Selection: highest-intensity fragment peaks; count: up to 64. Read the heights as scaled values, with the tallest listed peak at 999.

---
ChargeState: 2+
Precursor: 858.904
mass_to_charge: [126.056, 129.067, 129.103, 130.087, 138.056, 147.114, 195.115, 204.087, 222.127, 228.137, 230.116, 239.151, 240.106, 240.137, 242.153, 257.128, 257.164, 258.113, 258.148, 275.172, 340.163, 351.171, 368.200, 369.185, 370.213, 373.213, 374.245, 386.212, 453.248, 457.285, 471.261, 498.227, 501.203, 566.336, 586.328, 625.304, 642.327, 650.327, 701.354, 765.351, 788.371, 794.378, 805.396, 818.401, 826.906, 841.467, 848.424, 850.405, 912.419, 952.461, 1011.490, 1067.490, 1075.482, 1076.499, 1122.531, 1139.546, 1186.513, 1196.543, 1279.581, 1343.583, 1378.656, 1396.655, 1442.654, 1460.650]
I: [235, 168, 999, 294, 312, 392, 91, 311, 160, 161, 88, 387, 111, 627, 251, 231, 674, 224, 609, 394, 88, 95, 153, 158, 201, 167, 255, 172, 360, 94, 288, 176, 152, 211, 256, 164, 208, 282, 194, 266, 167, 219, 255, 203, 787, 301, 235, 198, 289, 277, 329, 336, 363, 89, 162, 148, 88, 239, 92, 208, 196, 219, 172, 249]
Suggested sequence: KQEQQYFDEM(+15.99)VQK (very high, 99%)
Mods: oxidation on M10
Elemental formula: C74H113N19O26S
Monoisotopic mass: 1715.7825 Da
Explained intensity: 72%
Backbone bonds with an ion: 10 of 12
Order taken from the database: K1-Q2
Peaks accounted for: 147.114 (y1 +K); 275.172 (y2 +Q); 374.245 (y3 +V); 650.327 (y5 +EM(+15.99)); 765.351 (y6 +D); 912.419 (y7 +F); 1075.482 (y8 +Y); 1460.650 (y11 +EQQ); 257.164 (b2 +KQ); 386.212 (b3 +E); 642.327 (b5 +QQ); 805.396 (b6 +Y); 952.461 (b7 +F); 1067.490 (b8 +D); 1196.543 (b9 +E); 1343.583 (b10 +M(+15.99)); 1442.654 (b11 +V); 129.103 (y1-H2O); 130.087 (y1-NH3); 258.148 (y2-NH3); 457.285 (y4-CH4SO); 586.328 (y5-CH4SO); 701.354 (y6-CH4SO); 848.424 (y7-CH4SO); 1011.490 (y8-CH4SO); 1139.546 (y9-CH4SO); 1186.513 (y9-NH3); 1396.655 (y11-CH4SO); 239.151 (b2-H2O); 240.137 (b2-NH3); 368.200 (b3-H2O); 369.185 (b3-NH3); 625.304 (b5-NH3); 788.371 (b6-NH3); 826.906 (parent-CH4SO²⁺); 850.405 (parent-NH3²⁺); 228.137 (int VQ); 230.116 (int QE-CO); 257.128 (int QQ); 258.113 (int QE)

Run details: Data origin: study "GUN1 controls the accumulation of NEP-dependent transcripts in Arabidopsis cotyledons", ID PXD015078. Biological source: Arabidopsis thaliana. Proteins were cut into peptides with trypsin. The mass spectrometer used for acquisition was Q Exactive.